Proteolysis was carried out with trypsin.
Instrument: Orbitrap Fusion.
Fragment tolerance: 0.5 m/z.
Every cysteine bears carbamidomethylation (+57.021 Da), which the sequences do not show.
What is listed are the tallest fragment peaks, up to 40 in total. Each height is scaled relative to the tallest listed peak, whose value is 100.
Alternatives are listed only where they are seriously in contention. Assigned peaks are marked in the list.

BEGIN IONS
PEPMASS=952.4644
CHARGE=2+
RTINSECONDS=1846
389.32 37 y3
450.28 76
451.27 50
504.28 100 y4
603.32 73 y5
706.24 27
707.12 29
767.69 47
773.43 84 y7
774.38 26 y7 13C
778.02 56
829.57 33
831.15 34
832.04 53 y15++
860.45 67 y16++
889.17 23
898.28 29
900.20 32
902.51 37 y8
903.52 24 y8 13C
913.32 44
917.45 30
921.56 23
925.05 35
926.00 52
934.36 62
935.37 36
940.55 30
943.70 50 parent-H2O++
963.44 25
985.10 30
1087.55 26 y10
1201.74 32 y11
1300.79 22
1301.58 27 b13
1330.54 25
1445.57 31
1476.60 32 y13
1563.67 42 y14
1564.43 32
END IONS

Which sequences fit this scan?
ALGVSCDNNAEGLVDTIR [99%]

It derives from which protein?
Methylmalonyl-CoA mutase (B2M23_04475, A0AAC9QSC6), residues 561 to 578; it is shared, with other genes numbering 2.

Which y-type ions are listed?
y3, y4, y5, y7, y8, y10, y11, y13, y14, y15 and y16.

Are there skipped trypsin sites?
No, none.